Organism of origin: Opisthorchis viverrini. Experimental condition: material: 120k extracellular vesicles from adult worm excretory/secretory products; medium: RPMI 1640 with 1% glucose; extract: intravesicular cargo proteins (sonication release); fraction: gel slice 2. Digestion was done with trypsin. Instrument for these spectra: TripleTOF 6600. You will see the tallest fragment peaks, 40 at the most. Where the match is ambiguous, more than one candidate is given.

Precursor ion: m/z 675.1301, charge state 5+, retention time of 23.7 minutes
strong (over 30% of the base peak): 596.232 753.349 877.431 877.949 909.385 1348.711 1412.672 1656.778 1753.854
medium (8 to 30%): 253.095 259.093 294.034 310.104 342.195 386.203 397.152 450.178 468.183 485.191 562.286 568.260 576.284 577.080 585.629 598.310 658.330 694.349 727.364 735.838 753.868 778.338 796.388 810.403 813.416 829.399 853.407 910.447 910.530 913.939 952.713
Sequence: GHDSAQPSEKPGSINIPPFPPTAQSHYGPTEK
Est. probability: 90%
Mods: none
Chemical formula: C149H223N41O49
Error: -2.3 ppm
Intensity explained: 55%
Bonds covered: 11 of 31
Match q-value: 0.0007
Fragment ions:
y_6: 694.349
y_12(2+): 658.330
y_13: 1412.672
y_15: 1656.778
y_16: 1753.854
y_16(2+): 877.431
b_3: 310.104
b_4: 397.152
b_5: 468.183
b_6: 596.232
b_9: 909.385
b_15(2+): 753.349
y_7-H2O: 813.416
b_5-H2O: 450.178
internal-HD: 253.095